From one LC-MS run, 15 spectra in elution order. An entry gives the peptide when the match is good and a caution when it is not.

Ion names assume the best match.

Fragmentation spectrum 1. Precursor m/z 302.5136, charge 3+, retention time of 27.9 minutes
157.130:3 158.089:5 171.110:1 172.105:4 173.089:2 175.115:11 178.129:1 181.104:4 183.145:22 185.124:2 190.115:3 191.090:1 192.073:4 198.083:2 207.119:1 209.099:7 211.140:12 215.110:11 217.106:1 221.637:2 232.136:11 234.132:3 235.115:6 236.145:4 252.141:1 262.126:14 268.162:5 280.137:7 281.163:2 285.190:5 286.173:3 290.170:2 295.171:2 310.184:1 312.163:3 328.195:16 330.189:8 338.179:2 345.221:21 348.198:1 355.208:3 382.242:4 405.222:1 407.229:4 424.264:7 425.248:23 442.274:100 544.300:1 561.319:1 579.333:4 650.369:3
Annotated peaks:
157.130: a2+
158.089: y1-NH3+
175.115: y1+
185.124: b2+
215.110: y2-NH3+
221.637: y4++
232.136: y2+
235.115: internal HP
268.162: internal PLG
280.137: internal AAH
281.163: b6++
290.170: y5++
328.195: y3-NH3+
345.221: y3+
348.198: internal HPL
405.222: internal HPLG
424.264: y4-H2O+
425.248: y4-NH3+
442.274: y4+
561.319: b6+
579.333: y5+
650.369: y6+
Plausible peptides:
  AIAAHPLGR	0.99
Matched intensity: 66%
Species: Pseudomonas phage

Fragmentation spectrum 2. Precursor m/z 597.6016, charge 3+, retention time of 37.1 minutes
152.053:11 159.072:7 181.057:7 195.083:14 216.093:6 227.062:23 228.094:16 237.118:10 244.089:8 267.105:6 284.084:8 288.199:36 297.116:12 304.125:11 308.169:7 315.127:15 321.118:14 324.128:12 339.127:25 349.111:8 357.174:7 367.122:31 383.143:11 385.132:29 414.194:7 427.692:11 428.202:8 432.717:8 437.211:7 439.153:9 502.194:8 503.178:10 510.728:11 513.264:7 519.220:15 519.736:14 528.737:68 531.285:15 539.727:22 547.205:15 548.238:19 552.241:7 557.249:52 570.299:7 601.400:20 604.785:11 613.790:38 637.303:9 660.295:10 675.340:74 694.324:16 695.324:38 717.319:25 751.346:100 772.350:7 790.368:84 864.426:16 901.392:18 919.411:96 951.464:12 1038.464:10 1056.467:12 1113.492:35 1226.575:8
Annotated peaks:
227.062: b2-NH3+
244.089: b2+
284.084: b3-NH3+
288.199: y2+
308.169: internal LGH
324.128: internal GHE
357.174: internal NEI
385.132: b4-NH3+
427.692: b8-H2O++
437.211: internal LGHE
439.153: internal GHED
519.736: y9-H2O++
528.737: y9++
531.285: y4+
547.205: b5-H2O+
548.238: y10-H2O++
557.249: y10++
604.785: y11-H2O++
613.790: y11++
660.295: b6-H2O+
675.340: y6+
695.324: y12++
717.319: b7-H2O+
772.350: y7-H2O+
790.368: y7+
901.392: y8-H2O+
919.411: y8+
1038.464: y9-H2O+
1056.467: y9+
1113.492: y10+
1226.575: y11+
Plausible peptides:
  QDGTYLGHEDGSNEIR	0.99
Matched intensity: 62%
Species: Pseudomonas phage

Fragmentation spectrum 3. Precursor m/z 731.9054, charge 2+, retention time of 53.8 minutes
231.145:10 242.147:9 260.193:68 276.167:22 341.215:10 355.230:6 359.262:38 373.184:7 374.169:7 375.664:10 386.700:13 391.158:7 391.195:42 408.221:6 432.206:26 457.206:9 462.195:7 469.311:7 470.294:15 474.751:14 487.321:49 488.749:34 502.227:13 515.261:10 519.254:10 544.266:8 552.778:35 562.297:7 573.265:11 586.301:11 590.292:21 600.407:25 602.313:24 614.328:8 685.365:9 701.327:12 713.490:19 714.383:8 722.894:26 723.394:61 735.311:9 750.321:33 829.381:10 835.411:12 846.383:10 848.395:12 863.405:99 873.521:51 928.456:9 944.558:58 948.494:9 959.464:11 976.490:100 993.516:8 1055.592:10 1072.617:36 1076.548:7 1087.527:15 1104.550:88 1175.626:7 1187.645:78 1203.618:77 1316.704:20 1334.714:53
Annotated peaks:
260.193: y2+
276.167: b2+
341.215: internal IQV
359.262: y3+
373.184: b3-H2O+
374.169: b3-NH3+
375.664: b6++
391.158: internal FDQ
391.195: b3+
432.206: b7++
462.195: internal FDQA
469.311: y4-H2O+
470.294: y4-NH3+
487.321: y4+
488.749: b8++
502.227: b4-NH3+
515.261: internal C[Carbamidomethyl]LIQ
519.254: b4+
544.266: b9-NH3++
552.778: b9++
562.297: a5+
573.265: b5-NH3+
590.292: b5+
600.407: y5+
602.313: b10++
713.490: y6+
722.894: p-H2O++
723.394: p-NH3++
750.321: b6+
835.411: a7+
846.383: b7-NH3+
863.405: b7+
873.521: y7+
944.558: y8+
948.494: a8+
959.464: b8-NH3+
976.490: b8+
1055.592: y9-NH3+
1072.617: y9+
1076.548: a9+
1087.527: b9-NH3+
1104.550: b9+
1175.626: a10+
1187.645: y10+
1203.618: b10+
1316.704: b11+
1334.714: y11+
Plausible peptides:
  KFDQAC[Carbamidomethyl]LIQVIK	0.99
Matched intensity: 89%
Species: Pseudomonas phage

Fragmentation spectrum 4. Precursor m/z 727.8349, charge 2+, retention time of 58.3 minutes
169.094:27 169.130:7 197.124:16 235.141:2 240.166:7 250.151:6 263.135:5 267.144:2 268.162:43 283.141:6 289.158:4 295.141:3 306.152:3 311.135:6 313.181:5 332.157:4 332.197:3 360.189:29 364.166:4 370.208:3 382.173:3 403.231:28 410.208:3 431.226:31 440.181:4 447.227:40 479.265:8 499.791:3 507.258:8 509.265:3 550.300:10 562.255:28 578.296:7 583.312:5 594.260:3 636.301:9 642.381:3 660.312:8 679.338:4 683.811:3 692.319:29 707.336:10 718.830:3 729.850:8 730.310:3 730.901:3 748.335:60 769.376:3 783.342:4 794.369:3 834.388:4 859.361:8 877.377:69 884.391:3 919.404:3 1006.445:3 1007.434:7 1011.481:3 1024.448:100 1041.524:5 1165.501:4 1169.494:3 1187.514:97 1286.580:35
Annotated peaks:
250.151: b3-H2O+
268.162: b3+
283.141: internal YF-CO
289.158: y2+
311.135: internal YF
360.189: internal PVY
403.231: a4+
410.208: internal VYF
431.226: b4+
440.181: internal YFE
447.227: y4+
507.258: internal PVYF
550.300: a5+
562.255: y5+
578.296: b5+
594.260: y9++
636.301: internal PVYFE
683.811: y11-NH3++
692.319: y11++
707.336: b6+
718.830: p-H2O++
748.335: y6+
859.361: y7-H2O+
877.377: y7+
1006.445: y8-H2O+
1007.434: y8-NH3+
1024.448: y8+
1169.494: y9-H2O+
1187.514: y9+
1286.580: y10+
Plausible peptides:
  APVYFEWDSANR	0.99
Matched intensity: 80%
Species: Pseudomonas phage

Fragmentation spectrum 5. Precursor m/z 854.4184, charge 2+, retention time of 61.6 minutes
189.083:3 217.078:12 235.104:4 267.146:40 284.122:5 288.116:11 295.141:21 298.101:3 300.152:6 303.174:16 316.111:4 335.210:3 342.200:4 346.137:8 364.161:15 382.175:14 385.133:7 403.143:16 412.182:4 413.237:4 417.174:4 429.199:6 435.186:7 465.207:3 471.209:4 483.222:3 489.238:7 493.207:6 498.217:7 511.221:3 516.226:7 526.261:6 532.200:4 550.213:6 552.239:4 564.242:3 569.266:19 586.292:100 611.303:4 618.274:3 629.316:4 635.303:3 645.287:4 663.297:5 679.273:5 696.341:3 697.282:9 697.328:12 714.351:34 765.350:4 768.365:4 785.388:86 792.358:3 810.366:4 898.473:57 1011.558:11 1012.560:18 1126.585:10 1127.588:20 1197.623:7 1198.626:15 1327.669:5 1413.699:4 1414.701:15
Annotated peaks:
267.146: a2+
284.122: internal PGE
288.116: internal SEA
295.141: b2+
298.101: internal EAD-H2O
303.174: y3+
316.111: internal EAD
342.200: internal DLL
364.161: b3-H2O+
382.175: b3+
403.143: internal SEAD
412.182: internal QPGE
413.237: internal ADLL
429.199: internal EADL
435.186: internal FSEA
483.222: a4+
489.238: y5+
493.207: b4-H2O+
511.221: b4+
564.242: b5-H2O+
569.266: y6-NH3+
586.292: y6+
679.273: b6-H2O+
696.341: y7-H2O+
697.282: b6+
697.328: y7-NH3+
714.351: y7+
768.365: y8-NH3+
785.388: y8+
792.358: b7-H2O+
810.366: b7+
898.473: y9+
1011.558: y10+
1126.585: y11+
1197.623: y12+
1413.699: y14+
Plausible peptides:
  FFSEADLLAQPGEGAR	0.99
Matched intensity: 75%
Species: Pseudomonas phage

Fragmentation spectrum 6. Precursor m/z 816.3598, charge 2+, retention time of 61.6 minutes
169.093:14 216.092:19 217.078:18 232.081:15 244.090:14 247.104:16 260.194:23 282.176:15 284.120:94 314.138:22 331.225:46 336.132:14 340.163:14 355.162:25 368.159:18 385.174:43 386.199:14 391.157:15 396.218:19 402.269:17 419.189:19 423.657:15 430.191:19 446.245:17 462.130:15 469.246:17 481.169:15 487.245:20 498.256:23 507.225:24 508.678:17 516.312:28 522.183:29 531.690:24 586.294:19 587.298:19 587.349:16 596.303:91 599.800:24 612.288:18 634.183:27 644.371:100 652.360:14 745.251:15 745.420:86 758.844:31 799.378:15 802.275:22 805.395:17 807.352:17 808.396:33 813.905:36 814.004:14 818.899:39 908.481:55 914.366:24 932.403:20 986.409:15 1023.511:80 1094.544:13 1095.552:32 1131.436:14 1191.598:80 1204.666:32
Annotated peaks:
244.090: b3+
331.225: y2+
391.157: b4+
446.245: y3+
507.225: y8++
612.288: y10-H2O++
758.844: y13++
807.352: p-H2O++
Plausible peptides:
  DAGFLDSMSFDDRR	0.90
Matched intensity: 10%
Species: Pseudomonas phage

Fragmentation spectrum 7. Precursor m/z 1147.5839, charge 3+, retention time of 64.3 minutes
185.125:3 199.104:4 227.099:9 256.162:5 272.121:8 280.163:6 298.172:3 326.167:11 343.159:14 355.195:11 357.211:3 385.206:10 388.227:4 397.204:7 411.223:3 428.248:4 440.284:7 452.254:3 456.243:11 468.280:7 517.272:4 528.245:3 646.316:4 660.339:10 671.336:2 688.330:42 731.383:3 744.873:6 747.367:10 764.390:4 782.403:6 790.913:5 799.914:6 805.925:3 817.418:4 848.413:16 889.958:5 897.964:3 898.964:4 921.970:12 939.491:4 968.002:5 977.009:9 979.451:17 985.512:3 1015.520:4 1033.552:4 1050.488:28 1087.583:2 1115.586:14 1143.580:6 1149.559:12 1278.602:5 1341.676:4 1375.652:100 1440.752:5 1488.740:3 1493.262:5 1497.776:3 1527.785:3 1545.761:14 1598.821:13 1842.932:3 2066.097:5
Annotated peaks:
256.162: b3+
343.159: internal AAEA
357.211: a4+
385.206: b4+
388.227: y4+
428.248: a5+
456.243: b5+
468.280: internal PTVGL
517.272: y5+
646.316: y6+
688.330: y13++
744.873: y14++
747.367: y7+
764.390: b15++
782.403: b8+
790.913: b16-H2O++
799.914: b16++
848.413: y8+
889.958: b18-H2O++
898.964: b18++
921.970: y18++
939.491: b19-H2O++
968.002: b20-H2O++
977.009: b20++
979.451: y9+
1033.552: b21++
1050.488: y10+
1115.586: b11+
1149.559: y11+
1278.602: y12+
1341.676: b13+
1375.652: y13+
1440.752: b14+
1488.740: y14+
1493.262: y29++
1527.785: b15+
1545.761: y15+
1598.821: b16+
1842.932: y18+
2066.097: b21+
Plausible peptides:
  IAAEAPTQPHVPEVSAPTVGLPEVAMTTEEAAAR	0.99
Matched intensity: 78%
Species: Pseudomonas phage

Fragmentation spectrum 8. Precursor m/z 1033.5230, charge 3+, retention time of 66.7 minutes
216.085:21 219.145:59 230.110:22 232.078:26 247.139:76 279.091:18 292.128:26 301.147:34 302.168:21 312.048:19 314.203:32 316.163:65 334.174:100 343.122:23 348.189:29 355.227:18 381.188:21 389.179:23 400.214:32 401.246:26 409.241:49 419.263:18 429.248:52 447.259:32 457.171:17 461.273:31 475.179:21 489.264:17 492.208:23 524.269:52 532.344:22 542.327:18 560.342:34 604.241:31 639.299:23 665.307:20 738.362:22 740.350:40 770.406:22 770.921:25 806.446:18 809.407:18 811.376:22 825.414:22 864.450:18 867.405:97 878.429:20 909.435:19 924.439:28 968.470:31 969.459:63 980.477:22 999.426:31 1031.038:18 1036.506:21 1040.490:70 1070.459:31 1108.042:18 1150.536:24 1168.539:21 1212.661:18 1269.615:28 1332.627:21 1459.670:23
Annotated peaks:
219.145: a2+
316.163: b3-H2O+
334.174: b3+
348.189: internal FSL
381.188: internal HDK
409.241: y3+
419.263: a4+
429.248: b4-H2O+
447.259: b4+
461.273: internal FSLL
492.208: internal EYQA
524.269: y4+
532.344: a5+
542.327: b5-H2O+
560.342: b5+
770.921: b13++
867.405: y8+
968.470: y9+
1108.042: b19-NH3++
1150.536: y11-NH3+
1459.670: y13+
Plausible peptides:
  VFSLLLEHDKLMNVEYQATGATNDYVK	0.90
Matched intensity: 42%
Species: Pseudomonas phage

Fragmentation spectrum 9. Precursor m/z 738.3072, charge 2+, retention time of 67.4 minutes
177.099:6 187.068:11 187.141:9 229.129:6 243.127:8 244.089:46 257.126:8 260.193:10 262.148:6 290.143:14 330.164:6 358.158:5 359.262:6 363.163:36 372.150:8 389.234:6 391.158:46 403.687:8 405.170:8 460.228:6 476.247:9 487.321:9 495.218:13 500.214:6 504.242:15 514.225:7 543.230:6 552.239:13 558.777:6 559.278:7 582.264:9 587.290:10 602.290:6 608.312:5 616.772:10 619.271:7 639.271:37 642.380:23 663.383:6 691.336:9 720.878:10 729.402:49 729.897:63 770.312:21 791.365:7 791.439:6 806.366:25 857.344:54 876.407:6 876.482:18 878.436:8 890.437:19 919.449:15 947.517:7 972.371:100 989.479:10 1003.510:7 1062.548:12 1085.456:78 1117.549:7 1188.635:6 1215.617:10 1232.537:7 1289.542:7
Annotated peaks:
187.068: b2+
244.089: b3+
290.143: y2+
363.163: a4+
391.158: b4+
405.170: y3+
476.247: a5+
504.242: b5+
543.230: y9++
552.239: y4+
616.772: y10++
619.271: b6+
639.271: y5+
770.312: y6+
857.344: y7+
972.371: y8+
1085.456: y9+
1232.537: y10+
1289.542: y11+
Plausible peptides:
  DAGFLDSMSFDDR	0.99
Matched intensity: 51%
Species: Pseudomonas phage

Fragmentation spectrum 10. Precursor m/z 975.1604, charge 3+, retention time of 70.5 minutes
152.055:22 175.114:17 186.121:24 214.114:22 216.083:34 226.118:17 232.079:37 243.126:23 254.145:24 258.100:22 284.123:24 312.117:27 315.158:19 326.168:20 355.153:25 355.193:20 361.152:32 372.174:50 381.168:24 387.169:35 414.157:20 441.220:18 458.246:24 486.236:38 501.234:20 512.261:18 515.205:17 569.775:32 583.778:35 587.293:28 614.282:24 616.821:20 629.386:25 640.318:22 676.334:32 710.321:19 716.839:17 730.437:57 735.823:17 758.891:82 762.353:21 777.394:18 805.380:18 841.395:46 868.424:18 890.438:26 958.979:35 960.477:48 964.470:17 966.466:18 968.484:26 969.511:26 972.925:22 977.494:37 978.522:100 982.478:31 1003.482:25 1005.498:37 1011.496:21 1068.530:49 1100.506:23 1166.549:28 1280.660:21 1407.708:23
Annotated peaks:
587.293: y5+
758.891: b13++
960.477: b17-NH3++
982.478: y18++
1407.708: y13+
Plausible peptides:
  RVVETFIDRDLGDAVYSEGLTPMSPR	0.60

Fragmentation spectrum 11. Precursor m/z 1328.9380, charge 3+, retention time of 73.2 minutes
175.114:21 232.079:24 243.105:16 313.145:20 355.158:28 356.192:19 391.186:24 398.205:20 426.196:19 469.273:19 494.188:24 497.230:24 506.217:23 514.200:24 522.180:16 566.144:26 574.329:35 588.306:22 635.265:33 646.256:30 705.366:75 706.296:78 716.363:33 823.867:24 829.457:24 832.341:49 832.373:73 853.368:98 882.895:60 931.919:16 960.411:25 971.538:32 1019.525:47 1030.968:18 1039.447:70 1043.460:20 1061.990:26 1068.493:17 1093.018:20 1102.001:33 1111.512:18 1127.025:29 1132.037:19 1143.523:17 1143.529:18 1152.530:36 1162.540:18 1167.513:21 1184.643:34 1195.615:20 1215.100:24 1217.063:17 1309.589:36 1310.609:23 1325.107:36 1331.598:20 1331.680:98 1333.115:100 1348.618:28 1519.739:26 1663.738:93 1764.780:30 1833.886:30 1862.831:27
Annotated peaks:
426.196: internal PEQA
494.188: a5+
506.217: y4+
522.180: b5+
635.265: y5+
706.296: y6+
823.867: b17-NH3++
832.373: b17++
853.368: y7+
882.895: y15++
931.919: b20++
1039.447: y8+
1061.990: y19++
1102.001: b24-H2O++
1152.530: b25-H2O++
1167.513: y9+
1309.589: y11+
1348.618: b13+
1663.738: b17+
1764.780: y15+
1862.831: b20+
Plausible peptides:
  DADGYSVGLGHYLGSGNAGAGTTVTPEQAAQWFAEDTDR	0.90
Matched intensity: 41%
Species: Pseudomonas phage

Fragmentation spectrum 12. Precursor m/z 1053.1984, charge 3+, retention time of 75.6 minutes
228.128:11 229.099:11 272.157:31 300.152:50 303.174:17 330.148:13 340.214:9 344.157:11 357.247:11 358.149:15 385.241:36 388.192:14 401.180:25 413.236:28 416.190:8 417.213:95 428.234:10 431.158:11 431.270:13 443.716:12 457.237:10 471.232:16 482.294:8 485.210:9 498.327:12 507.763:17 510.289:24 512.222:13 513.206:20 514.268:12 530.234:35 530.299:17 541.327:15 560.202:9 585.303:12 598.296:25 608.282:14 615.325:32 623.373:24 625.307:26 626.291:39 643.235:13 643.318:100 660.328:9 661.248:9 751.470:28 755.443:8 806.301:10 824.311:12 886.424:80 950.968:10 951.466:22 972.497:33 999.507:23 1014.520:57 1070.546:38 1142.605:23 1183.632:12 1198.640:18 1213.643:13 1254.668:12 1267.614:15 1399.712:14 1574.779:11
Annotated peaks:
300.152: internal IGE
303.174: y2+
330.148: internal PTM
401.180: y3-NH3+
413.236: internal IGEL
417.213: internal TMAI
431.158: internal PSMD
443.716: y7++
514.268: internal PTMAI
541.327: b5+
560.202: internal PSMDE
585.303: internal PTMAIA
660.328: y5+
661.248: internal PSMDET
751.470: b7+
886.424: y7+
999.507: y8+
1070.546: y9+
1183.632: y10+
1254.668: y11+
1574.779: b14+
Plausible peptides:
  KIGELPIPSMDETYPTMAIALPELEDQR	0.90
Matched intensity: 37%
Species: Pseudomonas phage

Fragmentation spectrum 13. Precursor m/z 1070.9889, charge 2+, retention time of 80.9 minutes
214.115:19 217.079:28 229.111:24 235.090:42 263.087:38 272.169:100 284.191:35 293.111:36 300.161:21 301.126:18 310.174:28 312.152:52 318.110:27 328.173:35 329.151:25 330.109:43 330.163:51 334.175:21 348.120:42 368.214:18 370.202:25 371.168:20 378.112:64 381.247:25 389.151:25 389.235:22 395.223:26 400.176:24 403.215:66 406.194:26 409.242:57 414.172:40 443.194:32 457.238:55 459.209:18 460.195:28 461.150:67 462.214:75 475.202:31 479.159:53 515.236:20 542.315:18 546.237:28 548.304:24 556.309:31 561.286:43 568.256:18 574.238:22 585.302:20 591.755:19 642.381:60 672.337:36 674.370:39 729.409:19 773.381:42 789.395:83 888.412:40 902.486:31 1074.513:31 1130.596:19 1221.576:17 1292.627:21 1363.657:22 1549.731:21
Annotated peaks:
235.090: a2+
263.087: b2+
310.174: y2+
312.152: internal DTI-H2O
330.109: internal MDT-H2O
330.163: internal DTI
334.175: internal FSV
348.120: internal MDT
378.112: b3+
457.238: y3+
461.150: b4-H2O+
479.159: b4+
574.238: b5-H2O+
585.302: y4+
672.337: y5+
773.381: y6+
888.412: y7+
1074.513: y9+
1221.576: y10+
1292.627: y11+
1363.657: y12+
1549.731: y13+
Plausible peptides:
  MMDTIWAAFSVDTSQFYK	0.99
Matched intensity: 38%
Species: Pseudomonas phage

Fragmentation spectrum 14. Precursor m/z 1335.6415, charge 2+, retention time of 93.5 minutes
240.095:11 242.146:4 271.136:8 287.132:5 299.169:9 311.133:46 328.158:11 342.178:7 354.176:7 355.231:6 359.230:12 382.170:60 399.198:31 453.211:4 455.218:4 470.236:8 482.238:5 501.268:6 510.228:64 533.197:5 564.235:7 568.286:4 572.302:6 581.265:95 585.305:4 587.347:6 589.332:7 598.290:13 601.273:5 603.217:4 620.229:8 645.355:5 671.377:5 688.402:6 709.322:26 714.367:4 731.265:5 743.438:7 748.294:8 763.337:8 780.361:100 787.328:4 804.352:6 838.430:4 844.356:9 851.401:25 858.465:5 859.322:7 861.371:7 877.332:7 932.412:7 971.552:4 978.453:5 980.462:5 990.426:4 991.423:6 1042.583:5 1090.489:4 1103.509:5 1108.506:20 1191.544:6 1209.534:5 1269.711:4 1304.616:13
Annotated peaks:
240.095: b2+
271.136: internal QAA
287.132: internal TNA
299.169: internal NAL
311.133: b3+
328.158: internal QAQ
342.178: internal AAQA
354.176: a4+
359.230: y4+
382.170: b4+
399.198: internal QAAQ
510.228: b5+
564.235: b6-NH3+
581.265: b6+
645.355: y7+
709.322: b7+
763.337: b8-NH3+
780.361: b8+
851.401: b9+
978.453: y10+
1090.489: b11-H2O+
1108.506: b11+
1191.544: b12-H2O+
1209.534: b12+
1304.616: b13-H2O+
Plausible peptides:
  [Gln->pyro-Glu]-QQAAQAQAAQETLLEGASDMTNALAGV	0.99
Matched intensity: 73%
Species: Pseudomonas phage

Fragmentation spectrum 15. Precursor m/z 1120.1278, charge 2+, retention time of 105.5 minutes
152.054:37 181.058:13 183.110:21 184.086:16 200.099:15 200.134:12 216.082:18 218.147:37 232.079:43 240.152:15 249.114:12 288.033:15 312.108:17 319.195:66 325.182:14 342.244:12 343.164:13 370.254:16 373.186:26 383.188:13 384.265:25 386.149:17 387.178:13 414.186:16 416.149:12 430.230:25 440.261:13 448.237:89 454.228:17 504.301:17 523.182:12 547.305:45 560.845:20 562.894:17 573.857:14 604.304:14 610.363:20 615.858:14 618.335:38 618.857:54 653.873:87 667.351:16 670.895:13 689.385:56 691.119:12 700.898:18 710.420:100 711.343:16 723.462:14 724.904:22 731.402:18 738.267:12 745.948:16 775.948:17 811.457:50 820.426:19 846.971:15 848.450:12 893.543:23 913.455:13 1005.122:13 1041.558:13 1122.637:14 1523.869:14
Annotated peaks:
218.147: y2+
319.195: y3+
373.186: internal MAAV
384.265: b3+
430.230: y4-H2O+
448.237: y4+
547.305: y5+
560.845: b10++
610.363: b5+
618.335: y6+
653.873: b12++
689.385: y7+
710.420: b13++
723.462: b6+
775.948: b14++
811.457: b15++
820.426: y8+
846.971: b16++
893.543: b8+
Plausible peptides:
  KVRPELVANLDALMAAVETAK	0.99
Matched intensity: 50%
Species: Pseudomonas phage

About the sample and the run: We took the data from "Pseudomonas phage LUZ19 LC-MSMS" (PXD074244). Organism of origin: Pseudomonas phage LUZ19. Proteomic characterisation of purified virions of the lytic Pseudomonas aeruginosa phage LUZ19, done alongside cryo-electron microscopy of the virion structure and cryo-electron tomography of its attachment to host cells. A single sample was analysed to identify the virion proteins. Digestion enzyme: trypsin. The instrument used was impact II.